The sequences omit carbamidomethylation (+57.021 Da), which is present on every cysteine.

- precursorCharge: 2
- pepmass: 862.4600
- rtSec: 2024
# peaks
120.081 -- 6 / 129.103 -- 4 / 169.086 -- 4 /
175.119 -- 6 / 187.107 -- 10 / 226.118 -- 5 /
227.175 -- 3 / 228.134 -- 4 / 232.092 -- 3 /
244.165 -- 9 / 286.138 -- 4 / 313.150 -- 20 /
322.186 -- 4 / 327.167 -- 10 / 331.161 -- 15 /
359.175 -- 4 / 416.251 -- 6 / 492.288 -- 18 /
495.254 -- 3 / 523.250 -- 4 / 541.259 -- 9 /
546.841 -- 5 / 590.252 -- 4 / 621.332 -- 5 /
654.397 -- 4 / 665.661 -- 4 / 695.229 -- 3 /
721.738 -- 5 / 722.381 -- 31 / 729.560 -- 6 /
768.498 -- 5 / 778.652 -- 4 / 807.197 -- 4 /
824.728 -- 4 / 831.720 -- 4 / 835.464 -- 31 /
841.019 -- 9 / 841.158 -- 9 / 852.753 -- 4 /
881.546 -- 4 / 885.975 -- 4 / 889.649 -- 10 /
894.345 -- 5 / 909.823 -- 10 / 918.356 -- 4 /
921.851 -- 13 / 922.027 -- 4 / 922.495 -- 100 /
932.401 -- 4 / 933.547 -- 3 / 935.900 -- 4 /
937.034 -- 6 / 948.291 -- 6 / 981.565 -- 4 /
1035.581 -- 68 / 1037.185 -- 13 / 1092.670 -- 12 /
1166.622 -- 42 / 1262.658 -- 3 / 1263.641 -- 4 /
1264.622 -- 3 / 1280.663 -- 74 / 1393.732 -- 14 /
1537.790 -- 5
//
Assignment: VSGSINMLSLTQ(deam)GLFR, confident, 99%
Molecular formula: C75H126N20O24S | Precursor error: +4.6 ppm | Matched intensity: 68% | Cleavages seen: 12 of 15 | Protein match: Small ribosomal subunit protein uS5m (MRPS5, P82675) | Location: 336-351 | Neutral mass: 1722.905 Da | Residues the ladder does not order: V1-S2, G3-S4, G13-L14
Assignments:
| m/z | ion |
|---|---|
| 120.081 | Imm-F |
| 175.119 | y1 |
| 187.107 | b2 |
| 226.118 | b3-H2O |
| 228.134 | internal-IN |
| 232.092 | internal-SGS |
| 313.150 | b4-H2O |
| 322.186 | y2 |
| 331.161 | b4 |
| 359.175 | internal-INM |
| 492.288 | y4 |
| 541.259 | b6-NH3 |
| 621.332 | y5 |
| 722.381 | y6 |
| 835.464 | y7 |
| 922.495 | y8 |
| 1035.581 | y9 |
| 1166.622 | y10 |
| 1262.658 | y11-H2O |
| 1263.641 | y11-NH3 |
| 1280.663 | y11 |
| 1393.732 | y12 |
| 1537.790 | y14 |

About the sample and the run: organism=Homo sapiens. Conditions of this sample: run type: fraction series; strain: HEK293; material: cells; fraction: 22. Cleaved with trypsin. Dissociation method: HCD.